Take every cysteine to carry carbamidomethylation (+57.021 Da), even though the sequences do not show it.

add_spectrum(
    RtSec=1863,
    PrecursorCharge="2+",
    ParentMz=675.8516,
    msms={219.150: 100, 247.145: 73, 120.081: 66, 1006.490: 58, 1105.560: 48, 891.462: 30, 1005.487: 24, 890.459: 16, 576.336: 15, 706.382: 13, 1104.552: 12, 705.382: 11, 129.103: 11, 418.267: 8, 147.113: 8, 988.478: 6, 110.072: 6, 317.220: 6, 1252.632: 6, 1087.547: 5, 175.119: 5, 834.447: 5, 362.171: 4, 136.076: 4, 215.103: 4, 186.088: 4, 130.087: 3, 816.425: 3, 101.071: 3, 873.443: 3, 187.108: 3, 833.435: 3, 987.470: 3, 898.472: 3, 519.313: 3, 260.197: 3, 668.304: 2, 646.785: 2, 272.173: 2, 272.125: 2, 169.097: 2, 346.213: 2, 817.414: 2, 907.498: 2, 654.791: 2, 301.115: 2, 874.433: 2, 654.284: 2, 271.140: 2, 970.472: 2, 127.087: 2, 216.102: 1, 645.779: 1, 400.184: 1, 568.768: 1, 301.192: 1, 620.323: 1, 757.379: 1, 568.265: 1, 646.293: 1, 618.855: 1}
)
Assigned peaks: 147.113 is y(1) +K; 260.197 is y(2) +L; 317.220 is y(3) +G; 418.267 is y(4) +T; 519.313 is y(5) +T; 576.336 is y(6) +G; 705.382 is y(7) +E; 833.435 is y(8) +Q; 890.459 is y(9) +G; 1005.487 is y(10) +D; 1104.552 is y(11) +V; 247.145 is b(2) +VF; 346.213 is b(3) +V; 129.103 is y(1)-H2O; 130.087 is y(1)-NH3; 987.470 is y(10)-H2O; 219.150 is a(2); 186.088 is int. GQ; 187.108 is int. VD-CO; 215.103 is int. VD; 272.125 is int. VDG; 301.115 is int. DGQ; 362.171 is int. FVD; 400.184 is int. VDGQ; 101.071 is Q immonium; 120.081 is F immonium
Sequence: VFVDGQEGTTGLK (99%)
PTMs: none
Formula: C59H95N15O21
Monoisotopic mass: 1349.6827 Da
Precursor mass error: +4.4 ppm
Share of listed intensity explained: 63%
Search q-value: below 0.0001
Residues the ladder does not order: V1-F2

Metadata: Organism: Burkholderia sp. H5.7(2011). Sample conditions: strain: SRS-46; genome: SAMN08567954; material: cells; treatment: untreated (no uranium); dose: 0 µM uranium; time: 1 day; medium: 4 M medium with 0.04% yeast extract. The protease used was trypsin. Run on Q Exactive.